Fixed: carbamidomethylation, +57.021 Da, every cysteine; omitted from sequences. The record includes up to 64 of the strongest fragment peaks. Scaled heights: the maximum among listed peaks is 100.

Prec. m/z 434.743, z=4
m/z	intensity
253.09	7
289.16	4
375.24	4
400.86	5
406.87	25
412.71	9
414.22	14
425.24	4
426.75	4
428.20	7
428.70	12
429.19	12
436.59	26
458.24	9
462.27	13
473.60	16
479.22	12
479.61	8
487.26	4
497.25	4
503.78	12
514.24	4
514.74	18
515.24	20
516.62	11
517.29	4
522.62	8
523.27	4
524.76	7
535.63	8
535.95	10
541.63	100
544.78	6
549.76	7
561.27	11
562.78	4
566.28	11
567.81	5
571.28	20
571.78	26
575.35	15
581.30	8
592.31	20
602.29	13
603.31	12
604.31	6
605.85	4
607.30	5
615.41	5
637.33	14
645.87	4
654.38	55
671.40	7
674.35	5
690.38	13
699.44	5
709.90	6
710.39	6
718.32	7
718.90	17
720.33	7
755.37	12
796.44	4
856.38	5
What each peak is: 541.63 (y14^3), 654.38 (y11^2), 436.59 (y11^3), 718.90 (y12^2), 575.35 (y5), 414.22 (y7^2), 462.27 (y4), 690.38 (y6), 429.19 (b4), 581.30 (b10^2), 479.61 (y12^3), 522.62 (y13^3), 253.09 (internal HD), 710.39 (y12-NH3^2), 709.90 (y12-H2O^2), 645.87 (y11-NH3^2), 375.24 (y3), 605.85 (y10^2)
Call: LGEEPVRKHDLSSLR (very strong, 99%)
Modified residues: none
Formula: C74H126N24O24
Theoretical neutral mass: 1734.9377 Da
Explained intensity: 42%
Backbone bonds with an ion: 10 of 14
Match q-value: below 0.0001
Protein: Acetyl-coenzyme A synthetase (acsA, Q1D984)
Protein positions: 380-394
Protein's organism: Myxococcus xanthus
Measured neutral mass: 1734.943 Da
Order not fixed by the main ion series: V6-K8, S13-R15

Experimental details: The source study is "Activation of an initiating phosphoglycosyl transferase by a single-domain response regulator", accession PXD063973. The sample was taken from Myxococcus xanthus DK 1622. Sample details: strain: DK1622 background; material: cells. Proteins were digested with trypsin. Mass spectrometer: Orbitrap Exploris 480. Fragmentation method: HCD.